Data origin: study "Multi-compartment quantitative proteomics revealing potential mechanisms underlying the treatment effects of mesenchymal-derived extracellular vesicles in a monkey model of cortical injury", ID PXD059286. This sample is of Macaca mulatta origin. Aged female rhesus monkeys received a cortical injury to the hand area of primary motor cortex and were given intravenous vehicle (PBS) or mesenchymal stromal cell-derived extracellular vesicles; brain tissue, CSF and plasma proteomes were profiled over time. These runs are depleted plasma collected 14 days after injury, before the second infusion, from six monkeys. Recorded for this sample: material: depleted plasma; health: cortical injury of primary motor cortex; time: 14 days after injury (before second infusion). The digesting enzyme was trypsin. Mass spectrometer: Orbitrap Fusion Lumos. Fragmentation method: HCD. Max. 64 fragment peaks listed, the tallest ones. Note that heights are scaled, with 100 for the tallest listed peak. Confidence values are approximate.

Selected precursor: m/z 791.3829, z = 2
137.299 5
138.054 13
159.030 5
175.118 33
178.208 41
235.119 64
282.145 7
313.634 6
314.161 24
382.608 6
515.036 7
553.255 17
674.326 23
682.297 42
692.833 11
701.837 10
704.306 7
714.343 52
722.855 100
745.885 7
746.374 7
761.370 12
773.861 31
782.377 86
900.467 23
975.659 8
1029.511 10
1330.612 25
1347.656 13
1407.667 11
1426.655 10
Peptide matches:
1. HPPSPIRDEC[+57.0215]FAR (confidence 0.90)
Mods: carbamidomethylation on C10
Molecular formula: C68H104N22O20S
Intensity explained: 72%
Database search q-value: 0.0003
Protein match: Extracellular matrix protein 1 (ECM1, A0A5K1UPK1)
Organism: Macaca mulatta
Order not fixed by the main ion series: P3-D8, C10-A12
Assignments:
137.299 5 n/a
138.054 13 n/a
159.030 5 n/a
175.118 33 y_1
178.208 41 n/a
235.119 64 b_2
282.145 7 int(PPS)
313.634 6 n/a
314.161 24 b_3-H2O
382.608 6 n/a
515.036 7 n/a
553.255 17 y_4
674.326 23 y_11++
682.297 42 y_5
692.833 11 n/a
701.837 10 n/a
704.306 7 n/a
714.343 52 y_12-NH3++
722.855 100 y_12++
745.885 7 n/a
746.374 7 n/a
761.370 12 n/a
773.861 31 n/a
782.377 86 parent-H2O++
900.467 23 b_8
975.659 8 n/a
1029.511 10 b_9
1330.612 25 y_11-NH3
1347.656 13 y_11
1407.667 11 n/a
1426.655 10 n/a